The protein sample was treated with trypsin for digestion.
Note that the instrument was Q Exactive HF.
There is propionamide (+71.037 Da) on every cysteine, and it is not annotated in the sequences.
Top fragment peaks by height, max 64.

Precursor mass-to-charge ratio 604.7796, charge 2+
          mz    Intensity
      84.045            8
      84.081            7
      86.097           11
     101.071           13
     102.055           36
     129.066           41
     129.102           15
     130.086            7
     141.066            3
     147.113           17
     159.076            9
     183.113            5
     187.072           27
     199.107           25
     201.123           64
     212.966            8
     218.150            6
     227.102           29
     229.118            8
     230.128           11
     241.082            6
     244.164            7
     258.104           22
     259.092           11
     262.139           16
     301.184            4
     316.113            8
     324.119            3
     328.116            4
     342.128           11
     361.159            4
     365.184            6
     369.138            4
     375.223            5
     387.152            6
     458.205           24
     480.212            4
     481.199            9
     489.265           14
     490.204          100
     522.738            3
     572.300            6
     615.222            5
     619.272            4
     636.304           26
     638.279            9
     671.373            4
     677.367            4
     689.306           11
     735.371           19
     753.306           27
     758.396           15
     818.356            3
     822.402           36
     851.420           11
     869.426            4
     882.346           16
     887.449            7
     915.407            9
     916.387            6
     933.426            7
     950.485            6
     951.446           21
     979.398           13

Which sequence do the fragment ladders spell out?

The precursor appears at m/z 604.7796 with charge 2+; its neutral mass is 1207.545 Da.

Series: y; read from: C-terminus; start: water plus a proton (19.018):
y1 147.113: +128.095 = K
y2 262.139: +115.026 = D
y3 375.223: +113.084 = L/I
y4 489.265: +114.042 = N
y5 636.304: +147.039 = M(+15.99)
y6 735.371: +99.067 = V
y7 822.402: +87.031 = S
y8 951.446: +129.044 = E
From the end of the y ladder to the whole peptide (MH+): 257.11 = a gap that fits A + W, or E + Q (order open)

The b series goes from the N-terminus, and its starting value is a proton (1.007):
b? 129.066: +128.059 = a gap that fits Q, or A + G (order open)
b? 387.152: +258.086 = perhaps E + E

The complement of y 951.446 lies 129.05 from b 129.066: E

These singly charged ions give only part of the sequence: [gap 128.059]EESVM(+15.99)NLDK. Read L as L or I.

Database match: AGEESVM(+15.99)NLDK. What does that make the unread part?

The gap of 128.059 is AG, calculated 128.059.
The peptide's calculated mass is 1207.539 Da.

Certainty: 0.99
Annotated peaks: 84.045: immonium E-H2O | 84.081: immonium K-NH3 | 86.097: immonium L/I | 101.071: a2 | 102.055: immonium E | 129.066: b2 | 129.102: y1-H2O | 130.086: y1-NH3 | 147.113: y1 | 262.139: y2 | 316.113: internal GEE | 369.138: b4-H2O | 375.223: y3 | 387.152: b4 | 489.265: y4 | 572.300: y5-CH4SO | 619.272: y5-NH3 | 636.304: y5 | 671.373: y6-CH4SO | 735.371: y6 | 822.402: y7 | 887.449: y8-CH4SO | 933.426: y8-H2O | 951.446: y8